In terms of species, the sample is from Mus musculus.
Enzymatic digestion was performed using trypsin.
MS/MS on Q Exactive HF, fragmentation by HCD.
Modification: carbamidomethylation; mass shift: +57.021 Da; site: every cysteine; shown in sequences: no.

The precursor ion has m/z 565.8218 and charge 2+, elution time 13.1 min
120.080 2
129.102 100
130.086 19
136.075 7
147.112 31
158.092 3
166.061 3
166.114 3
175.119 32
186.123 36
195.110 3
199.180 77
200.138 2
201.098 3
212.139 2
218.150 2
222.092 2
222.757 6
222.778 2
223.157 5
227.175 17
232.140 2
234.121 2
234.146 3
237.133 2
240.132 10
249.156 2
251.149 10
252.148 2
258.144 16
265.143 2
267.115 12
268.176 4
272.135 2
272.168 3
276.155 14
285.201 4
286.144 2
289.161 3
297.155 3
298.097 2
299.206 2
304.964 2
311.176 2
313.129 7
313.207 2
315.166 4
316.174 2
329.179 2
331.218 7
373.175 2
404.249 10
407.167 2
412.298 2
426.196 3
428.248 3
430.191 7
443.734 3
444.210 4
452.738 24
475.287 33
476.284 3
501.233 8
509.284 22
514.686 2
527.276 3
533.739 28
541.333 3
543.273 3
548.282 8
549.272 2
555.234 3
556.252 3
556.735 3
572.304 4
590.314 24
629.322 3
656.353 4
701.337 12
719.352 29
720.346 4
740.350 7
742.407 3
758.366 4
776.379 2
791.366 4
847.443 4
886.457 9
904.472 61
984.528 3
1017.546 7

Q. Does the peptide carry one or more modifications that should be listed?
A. Yes, namely deamidation on N6.

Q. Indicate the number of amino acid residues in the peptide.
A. 10 residues in total.

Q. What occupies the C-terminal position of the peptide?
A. Lysine, i.e. K.

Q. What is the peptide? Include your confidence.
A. LLGKEN[Deamidated]AKEK - 99%

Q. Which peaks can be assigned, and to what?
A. y1-H2O (129.102) | y1-NH3 (130.086) | y1 (147.112) | GK internal (186.123) | a2 (199.180) | AK internal (200.138) | b2 (227.175) | y2-H2O (258.144) | y2 (276.155) | GKE-H2O internal (297.155) | LGK internal (299.206) | GKE internal (315.166) | AKE internal (329.179) | y3 (404.249) | b4 (412.298) | b8²⁺ (428.248) | GKEN[Deamidated] internal (430.191) | y8-H2O²⁺ (443.734) | KEN[Deamidated]A internal (444.210) | y8²⁺ (452.738) | y4 (475.287) | y9²⁺ (509.284) | b5 (541.333) | y5-H2O (572.304) | y5 (590.314) | b6 (656.353) | y6-H2O (701.337) | y6 (719.352) | y7 (847.443) | y8-H2O (886.457) | y8 (904.472) | b9 (984.528) | y9 (1017.546)

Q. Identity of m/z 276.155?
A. It is y2 at m/z 276.155: the last 2 residues (EK), charge 1+.